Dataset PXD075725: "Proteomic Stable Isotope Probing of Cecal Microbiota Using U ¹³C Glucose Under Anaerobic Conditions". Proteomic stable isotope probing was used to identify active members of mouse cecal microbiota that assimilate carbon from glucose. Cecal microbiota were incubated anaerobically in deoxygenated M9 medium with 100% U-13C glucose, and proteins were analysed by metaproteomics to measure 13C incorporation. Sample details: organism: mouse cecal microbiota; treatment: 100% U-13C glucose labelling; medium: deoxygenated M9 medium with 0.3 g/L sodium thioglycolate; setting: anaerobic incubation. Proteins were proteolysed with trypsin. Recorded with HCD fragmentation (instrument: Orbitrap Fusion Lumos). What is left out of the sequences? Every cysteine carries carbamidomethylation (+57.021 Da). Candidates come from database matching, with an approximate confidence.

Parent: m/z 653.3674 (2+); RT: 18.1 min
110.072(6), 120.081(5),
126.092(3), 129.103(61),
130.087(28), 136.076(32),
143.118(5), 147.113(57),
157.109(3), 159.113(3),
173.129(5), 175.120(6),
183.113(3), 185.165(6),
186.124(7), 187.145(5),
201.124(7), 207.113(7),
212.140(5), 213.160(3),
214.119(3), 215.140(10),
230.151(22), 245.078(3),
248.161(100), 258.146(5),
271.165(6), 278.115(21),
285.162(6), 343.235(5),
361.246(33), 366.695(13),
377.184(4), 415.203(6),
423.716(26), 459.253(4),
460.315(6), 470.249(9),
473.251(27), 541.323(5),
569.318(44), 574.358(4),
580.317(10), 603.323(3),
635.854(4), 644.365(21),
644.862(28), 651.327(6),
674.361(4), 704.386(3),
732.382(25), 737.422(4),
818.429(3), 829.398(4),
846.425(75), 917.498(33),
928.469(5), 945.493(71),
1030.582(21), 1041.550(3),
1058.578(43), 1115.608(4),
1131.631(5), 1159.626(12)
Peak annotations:
- 129.103: y1-H2O
- 130.087: y1-NH3
- 136.076: imm Y
- 147.113: y1
- 185.165: int(VL-CO)
- 186.124: int(NV-CO)
- 187.145: int(LT-CO)
- 213.160: int(VL)
- 214.119: int(NV)
- 215.140: int(LT)
- 230.151: y2-H2O
- 248.161: y2
- 278.115: int(YN)
- 285.162: b5++
- 343.235: y3-H2O
- 361.246: y3
- 366.695: b6++
- 377.184: int(NVY)
- 415.203: b7-NH3++
- 423.716: b7++
- 460.315: y4
- 470.249: b4
- 473.251: b8++
- 541.323: a5
- 569.318: b5
- 574.358: y5
- 580.317: b10++
- 644.365: precursor-H2O++
- 644.862: precursor-NH3++
- 704.386: a6
- 732.382: b6
- 737.422: y6
- 818.429: a7
- 829.398: b7-NH3
- 846.425: b7
- 917.498: a8
- 928.469: b8-NH3
- 945.493: b8
- 1030.582: a9
- 1041.550: b9-NH3
- 1058.578: b9
- 1131.631: a10
- 1159.626: b10
Peptide call: RAQNVYNVLTK (near certain, 99%)
Formula: C57H96N18O17
Theoretical neutral mass: 1304.7201 Da
Precursor error: +0.1 ppm
Cleavages seen: 7 of 10
Neutral mass: 1304.720 Da
Order not fixed by the main ion series: R1-N4